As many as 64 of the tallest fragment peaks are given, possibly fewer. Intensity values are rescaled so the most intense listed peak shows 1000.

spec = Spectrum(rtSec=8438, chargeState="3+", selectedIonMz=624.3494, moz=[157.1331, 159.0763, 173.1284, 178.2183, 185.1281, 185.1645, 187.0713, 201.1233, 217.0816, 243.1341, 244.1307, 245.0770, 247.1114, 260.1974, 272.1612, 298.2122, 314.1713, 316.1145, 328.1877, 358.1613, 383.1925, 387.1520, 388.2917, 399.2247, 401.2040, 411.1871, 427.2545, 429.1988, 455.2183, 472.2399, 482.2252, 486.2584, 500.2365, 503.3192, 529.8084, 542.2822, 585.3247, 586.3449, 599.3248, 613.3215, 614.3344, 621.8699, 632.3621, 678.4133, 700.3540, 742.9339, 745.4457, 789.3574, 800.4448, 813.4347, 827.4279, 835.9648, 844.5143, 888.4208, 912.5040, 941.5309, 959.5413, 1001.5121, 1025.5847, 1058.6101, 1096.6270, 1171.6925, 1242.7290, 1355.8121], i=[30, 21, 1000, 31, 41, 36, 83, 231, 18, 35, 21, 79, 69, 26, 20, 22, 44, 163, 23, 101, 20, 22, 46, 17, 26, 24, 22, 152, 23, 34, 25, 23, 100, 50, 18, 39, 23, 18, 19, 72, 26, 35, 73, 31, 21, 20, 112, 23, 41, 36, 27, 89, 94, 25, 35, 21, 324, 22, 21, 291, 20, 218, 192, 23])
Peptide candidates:
- SLADELALVDVLEDKLK - 99%
PTMs: none
Molecular formula: C83H143N19O29
Calculated monoisotopic mass: 1870.0299 Da
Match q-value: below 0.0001
Protein match: L-lactate dehydrogenase B chain (LDHB, P07195)
Position in protein: 44-60
Organism: Homo sapiens
Neutral mass: 1870.026 Da
Fragment matches: 260.1974 is y2 +LK | 388.2917 is y3 +K | 503.3192 is y4 +D | 632.3621 is y5 +E | 745.4457 is y6 +L | 844.5143 is y7 +V | 959.5413 is y8 +D | 1058.6101 is y9 +V | 529.8084 is y9++ | 1171.6925 is y10 +L | 586.3449 is y10++ | 1242.7290 is y11 +A | 621.8699 is y11++ | 1355.8121 is y12 +L | 678.4133 is y12++ | 742.9339 is y13++ +E | 800.4448 is y14++ +D | 835.9648 is y15++ +A | 201.1233 is b2 +SL | 272.1612 is b3 +A | 700.3540 is b7 | 813.4347 is b8 +L | 912.5040 is b9 +V | 941.5309 is y8-H2O | 173.1284 is a2 | 157.1331 is int(LA-CO) | 159.0763 is int(AD-CO) | 185.1281 is int(LA) | 187.0713 is int(AD) | 217.0816 is int(DE-CO) | 243.1341 is int(EL) | 244.1307 is int(DK) | 245.0770 is int(DE) | 298.2122 is int(LAL) | 314.1713 is int(ELA) | 316.1145 is int(ADE) | 328.1877 is int(LVD) | 358.1613 is int(DEL) | 399.2247 is int(ALVD) | 427.2545 is int(ELAL) | 429.1988 is int(LADE) | 486.2584 is int(LEDK)

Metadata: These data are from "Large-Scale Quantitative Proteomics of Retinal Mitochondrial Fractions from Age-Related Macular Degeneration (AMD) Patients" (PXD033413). Biological source: Homo sapiens. The sample: material: retinal pigment epithelium, organelle-enriched fraction; clinical group: early AMD (Minnesota Grading System stage 2). Peptides were produced with trypsin as the protease. Which instrument? Orbitrap Fusion Lumos.